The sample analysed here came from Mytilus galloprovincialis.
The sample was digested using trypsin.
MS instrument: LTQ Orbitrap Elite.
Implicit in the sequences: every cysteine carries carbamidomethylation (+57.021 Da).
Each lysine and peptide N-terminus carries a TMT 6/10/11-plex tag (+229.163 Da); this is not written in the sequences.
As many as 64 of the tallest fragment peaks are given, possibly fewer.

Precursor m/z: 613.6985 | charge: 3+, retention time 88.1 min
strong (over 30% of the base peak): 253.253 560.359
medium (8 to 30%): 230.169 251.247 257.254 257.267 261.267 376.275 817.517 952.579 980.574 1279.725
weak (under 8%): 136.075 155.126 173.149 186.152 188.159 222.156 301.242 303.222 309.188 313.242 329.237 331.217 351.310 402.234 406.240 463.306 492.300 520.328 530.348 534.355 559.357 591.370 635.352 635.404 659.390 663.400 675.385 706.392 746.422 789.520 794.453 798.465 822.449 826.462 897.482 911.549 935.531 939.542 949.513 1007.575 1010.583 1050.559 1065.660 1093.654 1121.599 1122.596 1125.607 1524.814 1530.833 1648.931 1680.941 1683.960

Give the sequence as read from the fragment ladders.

Charge 3+ and m/z 613.6985 put the neutral mass of the precursor at 1838.074 Da.

y fragments, read from the C-terminus, starting with one water and one proton (19.018):
y1 376.275: +357.257 = K(+229.16)
y2 463.306: +87.031 = S
y3 560.359: +97.053 = P
y4 675.385: +115.026 = D
y5 746.422: +71.037 = A
Taking the last y ion from MH+ leaves 1092.66 = a stretch that the mass alone does not identify

Starting from a proton (1.007), the b series reads from the N-terminus:
b1 331.217: +330.210 = T with the terminal +229.16
b3 817.517: +486.300 = a gap that fits E + K(+229.16) (order open)
b4 980.574: +163.057 = Y
b5 1093.654: +113.080 = L/I
b ion 1279.725: +186.071 = a gap that fits W, or A + D, or E + G (order open)
MH+ less water exceeds the last b ion by 541.35, corresponding to a stretch that the mass alone does not identify

These steps get as far as T[486.300 Da]YLADPSK, leaving the gaps open. Read L as L or I.

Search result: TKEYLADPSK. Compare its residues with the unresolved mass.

486.300 = K(tmt)E (calculated 486.300)
The whole peptide comes to 1838.076 Da, against 1838.074 measured.

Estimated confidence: 0.99
Assigned peaks: 136.075 is imm. Y, 230.169 is cleaved tag, 303.222 is a1, 331.217 is b1, 376.275 is y1, 463.306 is y2, 560.359 is y3, 675.385 is y4, 746.422 is y5, 789.520 is a3, 817.517 is b3, 952.579 is a4, 980.574 is b4, 1065.660 is a5, 1093.654 is b5, 1279.725 is b7